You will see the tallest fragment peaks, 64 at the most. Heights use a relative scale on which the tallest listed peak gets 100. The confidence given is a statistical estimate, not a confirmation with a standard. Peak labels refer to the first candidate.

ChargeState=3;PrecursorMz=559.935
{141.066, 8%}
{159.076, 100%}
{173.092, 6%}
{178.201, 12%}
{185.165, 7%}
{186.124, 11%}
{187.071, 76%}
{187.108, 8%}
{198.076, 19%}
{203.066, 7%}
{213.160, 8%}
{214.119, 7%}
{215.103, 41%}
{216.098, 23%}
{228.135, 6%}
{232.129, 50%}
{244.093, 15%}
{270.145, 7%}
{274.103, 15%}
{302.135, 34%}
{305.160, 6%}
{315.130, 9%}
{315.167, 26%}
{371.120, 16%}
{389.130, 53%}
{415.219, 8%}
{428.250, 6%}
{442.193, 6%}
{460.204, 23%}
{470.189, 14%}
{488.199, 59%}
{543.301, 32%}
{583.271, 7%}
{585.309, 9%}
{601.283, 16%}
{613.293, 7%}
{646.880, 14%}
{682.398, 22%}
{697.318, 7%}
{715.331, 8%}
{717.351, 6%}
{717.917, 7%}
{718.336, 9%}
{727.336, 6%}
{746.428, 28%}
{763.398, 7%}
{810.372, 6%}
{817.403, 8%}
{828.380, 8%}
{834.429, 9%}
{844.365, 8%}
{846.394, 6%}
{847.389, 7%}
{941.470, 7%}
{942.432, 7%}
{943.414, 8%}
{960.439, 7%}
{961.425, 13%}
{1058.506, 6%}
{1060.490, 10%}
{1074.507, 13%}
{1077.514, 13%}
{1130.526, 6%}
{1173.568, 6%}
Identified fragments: {"a_2": 159.08, "internal VI-CO": 185.17, "b_2": 187.07, "internal SD": 203.07, "internal VI": 213.16, "y_2-H2O": 214.12, "y_2-NH3": 215.10, "internal NT": 216.10, "internal IN": 228.14, "y_2": 232.13, "internal NE": 244.09, "b_3": 274.10, "internal SDV": 302.14, "internal NEA": 315.13, "y_3-H2O": 315.17, "b_4-H2O": 371.12, "b_4": 389.13, "internal SDVI": 415.22, "a_5": 460.20, "b_5-H2O": 470.19, "b_5": 488.20, "b_6-H2O": 583.27, "b_6": 601.28, "b_7-H2O": 697.32, "b_7": 715.33, "y_7": 763.40, "y_8-NH3": 817.40, "y_8": 834.43, "b_8": 844.37, "y_10-NH3": 1060.49, "y_10": 1077.51, "b_11": 1130.53, "y_11-NH3": 1173.57}
Peptide matches:
1. DASDVINEAKSNTTNV [high, 99%]
Modifications: none
Calculated monoisotopic mass: 1676.7853 Da
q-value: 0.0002

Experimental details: Species: Physcomitrium patens. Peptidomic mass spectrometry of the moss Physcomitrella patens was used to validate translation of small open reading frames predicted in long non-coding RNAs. Recorded for this sample: material: gametophore; extract: endogenous peptides. Digestion: none; peptides measured without protease treatment. Instrument: Q Exactive HF, HCD.